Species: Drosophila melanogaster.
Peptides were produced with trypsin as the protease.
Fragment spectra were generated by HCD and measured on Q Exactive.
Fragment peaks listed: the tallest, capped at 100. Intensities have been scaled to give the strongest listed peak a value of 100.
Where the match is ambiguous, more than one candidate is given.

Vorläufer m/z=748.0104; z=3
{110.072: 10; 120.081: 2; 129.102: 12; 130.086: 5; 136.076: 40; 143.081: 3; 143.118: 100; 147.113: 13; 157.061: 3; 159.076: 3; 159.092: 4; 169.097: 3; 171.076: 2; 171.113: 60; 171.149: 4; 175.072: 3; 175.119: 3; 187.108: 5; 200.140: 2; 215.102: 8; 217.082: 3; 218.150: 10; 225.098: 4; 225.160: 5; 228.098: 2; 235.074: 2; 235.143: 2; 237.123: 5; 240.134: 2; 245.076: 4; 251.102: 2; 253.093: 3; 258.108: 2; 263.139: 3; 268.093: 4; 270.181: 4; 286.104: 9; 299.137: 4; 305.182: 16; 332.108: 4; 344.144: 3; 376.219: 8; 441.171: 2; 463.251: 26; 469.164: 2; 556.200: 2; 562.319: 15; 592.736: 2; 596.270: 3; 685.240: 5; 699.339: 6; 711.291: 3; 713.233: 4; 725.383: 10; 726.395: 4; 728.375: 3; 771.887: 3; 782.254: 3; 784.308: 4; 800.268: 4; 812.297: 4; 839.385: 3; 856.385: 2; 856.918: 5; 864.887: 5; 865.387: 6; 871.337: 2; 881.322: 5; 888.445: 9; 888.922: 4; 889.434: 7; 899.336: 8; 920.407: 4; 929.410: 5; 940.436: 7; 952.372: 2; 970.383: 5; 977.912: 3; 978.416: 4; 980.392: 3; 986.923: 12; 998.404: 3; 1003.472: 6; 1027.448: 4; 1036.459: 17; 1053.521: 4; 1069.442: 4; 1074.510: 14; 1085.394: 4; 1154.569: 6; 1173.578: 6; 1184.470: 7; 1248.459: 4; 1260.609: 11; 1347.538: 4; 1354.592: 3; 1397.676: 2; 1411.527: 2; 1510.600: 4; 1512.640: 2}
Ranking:
- AVVDESEDHSVADYYVSASAK	firm, 99%
Calculated mass: 2241.0073 Da | Explained intensity: 71% | Bonds covered: 17 of 20 | Organism: Drosophila melanogaster | Precursor neutral mass: 2241.009 Da
Marked peaks:
110.072 → Imm-H
129.102 → y1-H2O
130.086 → y1-NH3
136.076 → Imm-Y
143.118 → a2
147.113 → y1
159.076 → int(SA)
169.097 → int(SV-H2O)
171.113 → b2
187.108 → int(SV)
200.140 → y2-H2O
215.102 → int(VD)
217.082 → int(ES)
218.150 → y2
225.098 → int(HS)
235.143 → int(YV-CO)
245.076 → int(DE)
253.093 → int(DH)
263.139 → int(YV)
270.181 → b3
305.182 → y3
332.108 → int(DES)
344.144 → int(VDE)
376.219 → y4
463.251 → y5
469.164 → int(SEDH)
562.319 → y6
699.339 → y13²⁺
725.383 → y7
864.887 → y16²⁺
865.387 → y16²⁺ M+1
888.445 → y8
920.407 → y17-H2O²⁺
929.410 → y17²⁺
977.912 → y18-H2O²⁺
978.416 → y18-NH3²⁺
986.923 → y18²⁺
1003.472 → y9
1027.448 → y19-H2O²⁺
1036.459 → y19²⁺
1069.442 → b10
1074.510 → y10
1173.578 → y11
1260.609 → y12
1397.676 → y13